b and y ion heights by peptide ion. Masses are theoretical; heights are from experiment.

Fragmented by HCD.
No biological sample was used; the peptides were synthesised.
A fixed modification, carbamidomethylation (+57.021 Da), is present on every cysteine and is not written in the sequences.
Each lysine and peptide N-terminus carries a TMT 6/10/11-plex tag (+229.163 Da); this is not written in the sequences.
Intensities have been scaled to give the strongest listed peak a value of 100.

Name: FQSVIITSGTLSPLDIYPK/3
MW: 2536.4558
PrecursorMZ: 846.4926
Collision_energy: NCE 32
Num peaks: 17
237.168 4 y2^2
376.276 32 y1
473.328 100 y2
537.823 7 y7^2
636.392 43 y3
691.398 19 b4
749.476 14 y4
804.482 40 b5
864.503 18 y5
917.566 42 b6
1018.613 18 b7
1074.640 46 y7
1161.672 21 y8
1162.667 13 b9
1263.715 11 b10
1376.799 6 b11
1463.831 15 b12

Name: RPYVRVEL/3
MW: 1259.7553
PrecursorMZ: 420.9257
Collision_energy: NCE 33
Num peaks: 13
132.102 74 y1
193.639 100 b1^2
323.697 13 b3^2
373.232 32 b4^2
386.271 18 b1
438.253 24 y7^2
451.282 13 b5^2
500.816 3 b6^2
516.314 34 y4
565.338 5 b7^2
615.382 45 y5
778.446 18 y6
875.499 39 y7

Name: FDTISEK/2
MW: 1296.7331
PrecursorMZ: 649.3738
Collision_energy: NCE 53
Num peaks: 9
376.276 25 y1
377.239 24 b1
492.266 100 b2
505.318 7 y2
592.350 12 y3
593.313 19 b3
705.434 2 y4
706.397 4 b4
793.429 2 b5

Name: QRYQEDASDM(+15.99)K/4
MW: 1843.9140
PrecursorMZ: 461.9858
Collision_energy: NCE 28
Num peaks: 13
262.159 27 y2^2
319.673 18 y3^2
339.200 11 b3^2
363.189 5 y4^2
376.276 75 y1
403.230 2 b4^2
467.751 11 b5^2
523.311 18 y2
525.264 50 b6^2
560.783 64 b7^2
604.299 46 b8^2
638.338 9 y3
661.812 100 b9^2

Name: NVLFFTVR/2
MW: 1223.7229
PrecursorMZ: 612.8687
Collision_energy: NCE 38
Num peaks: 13
175.119 100 y1
274.187 9 y2
344.213 49 b1
375.235 6 y3
443.282 43 b2
522.303 7 y4
556.366 57 b3
669.372 12 y5
703.434 52 b4
782.456 15 y6
850.502 20 b5
881.524 12 y7
951.550 13 b6

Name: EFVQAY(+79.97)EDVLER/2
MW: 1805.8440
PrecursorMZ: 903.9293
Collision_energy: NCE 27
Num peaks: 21
175.119 56 y1
304.162 16 y2
359.213 51 b1
417.246 20 y3
506.281 33 b2
516.314 100 y4
605.350 44 b3
631.341 17 y5
733.408 28 b4
760.384 6 y6
804.445 18 b5
1003.413 9 y7
1074.450 18 y8
1176.518 8 b7
1202.509 5 y9
1291.545 38 b8
1301.577 10 y10
1390.613 15 b9
1448.646 13 y11
1503.697 8 b10
1632.740 13 b11